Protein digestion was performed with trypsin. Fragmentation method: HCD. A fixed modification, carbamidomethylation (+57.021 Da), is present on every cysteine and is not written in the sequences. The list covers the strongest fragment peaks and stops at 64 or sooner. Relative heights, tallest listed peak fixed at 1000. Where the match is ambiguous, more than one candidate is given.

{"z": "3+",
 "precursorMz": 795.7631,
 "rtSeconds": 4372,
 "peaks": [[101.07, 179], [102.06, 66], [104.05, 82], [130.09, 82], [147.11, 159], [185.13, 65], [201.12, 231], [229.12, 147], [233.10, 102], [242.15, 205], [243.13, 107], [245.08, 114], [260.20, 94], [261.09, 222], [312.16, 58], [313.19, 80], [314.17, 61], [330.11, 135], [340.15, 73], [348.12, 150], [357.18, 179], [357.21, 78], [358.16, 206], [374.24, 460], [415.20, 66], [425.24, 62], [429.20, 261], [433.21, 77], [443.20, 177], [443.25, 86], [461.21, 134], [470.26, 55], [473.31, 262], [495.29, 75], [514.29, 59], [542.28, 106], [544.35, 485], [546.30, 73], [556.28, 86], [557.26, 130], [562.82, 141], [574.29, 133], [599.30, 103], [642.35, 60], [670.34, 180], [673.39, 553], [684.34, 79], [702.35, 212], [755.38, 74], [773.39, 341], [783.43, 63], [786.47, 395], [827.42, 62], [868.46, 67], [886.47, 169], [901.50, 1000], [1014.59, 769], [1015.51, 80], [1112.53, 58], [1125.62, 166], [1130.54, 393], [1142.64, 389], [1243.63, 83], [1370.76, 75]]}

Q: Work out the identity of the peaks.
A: 147.11 = y1+ +K; 260.20 = y2+ +I; 374.24 = y3+ +N; 473.31 = y4+ +V; 544.35 = y5+ +A; 673.39 = y6+ +E; 786.47 = y7+ +L; 901.50 = y8+ +D; 1014.59 = y9+ +L; 1142.64 = y10+ +Q; 1370.76 = y12+ +DI; 261.09 = b2+ +ME; 348.12 = b3+ +S; 461.21 = b4+ +I; 574.29 = b5+ +L; 702.35 = b6+ +Q; 773.39 = b7+ +A; 886.47 = b8+ +L; 1015.51 = b9+ +E; 1130.54 = b10+ +D; 1243.63 = b11+ +I; 130.09 = y1-NH3+; 357.21 = y3-NH3+; 1125.62 = y10-NH3+; 562.82 = y10-H2O++; 330.11 = b3-H2O+; 443.20 = b4-H2O+; 556.28 = b5-H2O+; 684.34 = b6-H2O+; 755.38 = b7-H2O+; 868.46 = b8-H2O+; 1112.53 = b10-H2O+; 233.10 = a2+; 433.21 = a4+; 546.30 = a5+; 185.13 = internal AL; 201.12 = internal SI; 229.12 = internal DI; 242.15 = internal LQ; 243.13 = internal LE; 245.08 = internal ED; 313.19 = internal LQA; 314.17 = internal ALE; 340.15 = internal LED-H2O; 357.18 = internal DIQ; 358.16 = internal LED; 429.20 = internal ALED; 443.25 = internal ESIL; 470.26 = internal DIQL; 101.07 = Q immonium; 102.06 = E immonium; 104.05 = M immonium

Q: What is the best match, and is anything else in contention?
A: MESILQALEDIQLDLEAVNIK (0.99)

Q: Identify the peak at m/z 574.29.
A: m/z 574.29: b5+, the first 5 residues (MESIL), charge 1+.